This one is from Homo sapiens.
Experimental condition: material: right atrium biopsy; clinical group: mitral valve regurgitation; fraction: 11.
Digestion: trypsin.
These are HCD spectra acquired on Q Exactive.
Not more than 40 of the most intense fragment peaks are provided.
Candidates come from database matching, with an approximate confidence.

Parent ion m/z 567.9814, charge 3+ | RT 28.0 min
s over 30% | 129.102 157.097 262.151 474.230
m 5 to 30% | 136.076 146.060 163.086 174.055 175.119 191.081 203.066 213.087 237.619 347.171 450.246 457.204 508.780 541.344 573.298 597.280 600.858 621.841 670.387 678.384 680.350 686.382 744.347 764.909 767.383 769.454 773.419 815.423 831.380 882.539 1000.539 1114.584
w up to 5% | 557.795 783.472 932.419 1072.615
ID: GVW(+3.99)LKNGKELVPDSR
Posterior probability: 90%
Lower-ranked matches: none close
Mods: oxidation to kynurenine on W3 | Formula: C75H124N22O23 | Error: +0.8 ppm | Protein match: Myosin-binding protein C, cardiac-type (MYBPC3, Q14896) | Protein positions: 575-589 | Observed mass: 1700.922 Da
Explained peaks:
262.151: y2
474.230: y4
129.102: a2
157.097: b2
573.298: y5
686.382: y6
815.423: y7
237.619: y4++
678.384: y12++
347.171: b3
621.841: y11++
764.909: y13-NH3++
175.119: y1
203.066: int DS
773.419: y13++
213.087: int PD
1114.584: y10
1000.539: y9
457.204: y4-NH3
508.780: b9++
557.795: y10++